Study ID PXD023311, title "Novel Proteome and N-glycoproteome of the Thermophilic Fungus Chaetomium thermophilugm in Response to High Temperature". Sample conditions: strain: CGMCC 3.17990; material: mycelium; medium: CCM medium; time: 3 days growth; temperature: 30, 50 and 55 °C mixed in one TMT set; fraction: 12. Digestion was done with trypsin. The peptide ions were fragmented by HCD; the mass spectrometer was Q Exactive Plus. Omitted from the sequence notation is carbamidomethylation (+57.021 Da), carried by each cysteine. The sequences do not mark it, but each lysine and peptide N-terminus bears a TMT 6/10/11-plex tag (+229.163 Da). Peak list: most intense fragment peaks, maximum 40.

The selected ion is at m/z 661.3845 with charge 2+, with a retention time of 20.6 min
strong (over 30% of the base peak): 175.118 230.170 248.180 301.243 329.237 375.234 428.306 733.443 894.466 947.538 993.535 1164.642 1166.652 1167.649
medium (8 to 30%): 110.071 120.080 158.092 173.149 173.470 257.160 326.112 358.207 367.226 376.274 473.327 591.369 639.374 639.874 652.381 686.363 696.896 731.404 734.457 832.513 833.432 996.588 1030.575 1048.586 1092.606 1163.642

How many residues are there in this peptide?
A total of 10 residues.

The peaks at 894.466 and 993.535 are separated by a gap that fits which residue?
gap=99.069; residue=valine (V); residue mass=99.068

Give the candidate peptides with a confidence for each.
- VVYAAVDTVR (0.99)

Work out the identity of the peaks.
175.118: y1, 375.234: y3, 731.404: y7, 894.466: y8, 993.535: y9, 329.237: b1, 428.306: b2, 591.369: b3, 733.443: b5, 832.513: b6, 947.538: b7, 1048.586: b8, 158.092: y1-NH3, 257.160: y2-NH3, 358.207: y3-NH3, 1030.575: b8-H2O, 301.243: a1, 652.381: precursor-H2O++, 230.170: whole tag

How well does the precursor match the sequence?
The m/z calculates to 661.3875, so the error is -4.5 ppm.

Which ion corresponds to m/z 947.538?
At m/z 947.538: b7, corresponding to the first 7 residues (VVYAAVD), charge 1+.